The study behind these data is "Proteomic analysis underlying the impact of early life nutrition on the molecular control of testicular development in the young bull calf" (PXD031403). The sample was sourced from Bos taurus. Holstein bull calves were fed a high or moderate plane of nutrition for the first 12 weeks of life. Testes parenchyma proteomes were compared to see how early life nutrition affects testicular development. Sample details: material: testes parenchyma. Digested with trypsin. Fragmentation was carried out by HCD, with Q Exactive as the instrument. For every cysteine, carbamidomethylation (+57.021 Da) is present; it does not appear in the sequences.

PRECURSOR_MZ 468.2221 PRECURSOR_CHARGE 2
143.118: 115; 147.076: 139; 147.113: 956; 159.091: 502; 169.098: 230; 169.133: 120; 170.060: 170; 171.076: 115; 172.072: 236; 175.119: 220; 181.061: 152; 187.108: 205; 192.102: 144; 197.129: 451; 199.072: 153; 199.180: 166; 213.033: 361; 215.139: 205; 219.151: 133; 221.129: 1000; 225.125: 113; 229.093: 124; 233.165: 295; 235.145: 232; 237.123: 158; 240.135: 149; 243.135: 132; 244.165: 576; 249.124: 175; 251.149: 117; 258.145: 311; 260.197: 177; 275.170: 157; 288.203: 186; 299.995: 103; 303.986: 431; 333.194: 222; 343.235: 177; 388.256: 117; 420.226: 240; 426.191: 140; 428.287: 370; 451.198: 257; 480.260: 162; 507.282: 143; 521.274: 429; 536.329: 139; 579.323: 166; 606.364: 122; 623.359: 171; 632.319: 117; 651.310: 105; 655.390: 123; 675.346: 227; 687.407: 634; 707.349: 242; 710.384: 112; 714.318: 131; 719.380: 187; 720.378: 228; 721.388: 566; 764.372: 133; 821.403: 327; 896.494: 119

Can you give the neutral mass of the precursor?
Multiplying (m/z − 1.00728) by 2 gives a neutral mass of 934.430 Da.

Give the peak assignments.
147.113,y1 +K
333.194,y2 +W
420.226,y3 +S
521.274,y4 +T
707.349,y5 +W
764.372,y6 +G
821.403,y7 +G
172.072,b2 +NG
229.093,b3 +G
159.091,imm W

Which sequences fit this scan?
NGGWTSWK [99%]

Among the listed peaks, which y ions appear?
y1, y2, y3, y4, y5, y6 and y7.